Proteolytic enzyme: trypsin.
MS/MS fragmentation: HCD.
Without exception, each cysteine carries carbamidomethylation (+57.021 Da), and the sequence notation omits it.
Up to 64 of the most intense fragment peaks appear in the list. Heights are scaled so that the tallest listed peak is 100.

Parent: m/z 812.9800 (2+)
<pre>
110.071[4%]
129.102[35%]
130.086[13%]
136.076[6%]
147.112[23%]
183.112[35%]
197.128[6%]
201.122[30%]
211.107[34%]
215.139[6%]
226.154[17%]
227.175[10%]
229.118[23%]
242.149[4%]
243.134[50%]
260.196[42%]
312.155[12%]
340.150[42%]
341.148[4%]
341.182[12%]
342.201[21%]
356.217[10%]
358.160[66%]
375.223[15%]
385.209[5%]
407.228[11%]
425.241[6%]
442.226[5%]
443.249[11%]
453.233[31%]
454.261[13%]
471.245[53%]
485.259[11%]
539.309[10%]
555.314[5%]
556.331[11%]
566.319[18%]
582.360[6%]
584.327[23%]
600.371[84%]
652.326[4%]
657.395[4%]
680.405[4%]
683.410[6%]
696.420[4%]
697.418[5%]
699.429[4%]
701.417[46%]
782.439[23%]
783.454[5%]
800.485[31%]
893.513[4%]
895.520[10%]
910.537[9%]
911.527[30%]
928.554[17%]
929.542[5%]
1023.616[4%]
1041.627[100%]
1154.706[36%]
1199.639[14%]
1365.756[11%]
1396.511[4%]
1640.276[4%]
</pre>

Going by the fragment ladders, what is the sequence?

The 2+ precursor at m/z 812.9800 corresponds to a neutral mass of 1623.945 Da.

y series, read from the C-terminus, beginning at water plus a proton (19.018):
y1 147.112: +128.094 = K
y2 260.196: +113.084 = L/I
y3 375.223: +115.027 = D
y5 600.371: +225.148 = a gap, perhaps K + P
y6 701.417: +101.046 = T
y7 800.485: +99.068 = V
y9 1041.627: +241.142 = a gap, perhaps L/I + Q
y10 1154.706: +113.079 = L/I
Delta (MH+ - last y): 470.25 = a gap, left open

b ions in order from the N-terminus, measured from a proton (1.007):
b2 229.118: +228.111 = a gap, perhaps D + L/I, or E + V, or M + P
b3 358.160: +129.042 = E
b4 471.245: +113.085 = L/I
b5 584.327: +113.082 = L/I
b6 697.418: +113.091 = L/I
b 1365.756: +668.338 = a gap, left open
Difference between MH+ less water and the last b ion: 241.19 = a gap, perhaps K + L/I

From b 697.418, y 800.485 and the neutral mass: 128.06 = Q

From these steps alone: <228.111>ELLLQVT<225.148>DLK. Any L could be I.

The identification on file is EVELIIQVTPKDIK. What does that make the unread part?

EV weighs 228.111, for the gap of 228.111.
PK weighs 225.148, for the gap of 225.148.
Whole peptide: calculated 1623.945 Da, measured 1623.945.

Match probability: 99%
Annotated peaks: 147.112 y1; 260.196 y2; 375.223 y3; 600.371 y5; 701.417 y6; 800.485 y7; 1041.627 y9; 1154.706 y10; 229.118 b2; 358.160 b3; 471.245 b4; 584.327 b5; 697.418 b6; 1365.756 b12; 129.102 y1-H2O; 130.086 y1-NH3; 582.360 y5-H2O; 683.410 y6-H2O; 783.454 y7-NH3; 910.537 y8-H2O; 1023.616 y9-H2O; 211.107 b2-H2O; 340.150 b3-H2O; 453.233 b4-H2O; 566.319 b5-H2O; 201.122 a2; 443.249 a4; 556.331 a5; 215.139 internal EL-CO; 226.154 internal PK; 227.175 internal LI; 242.149 internal IQ; 243.134 internal EL; 341.182 internal PKD; 342.201 internal VEL; 356.217 internal ELI; 442.226 internal TPKD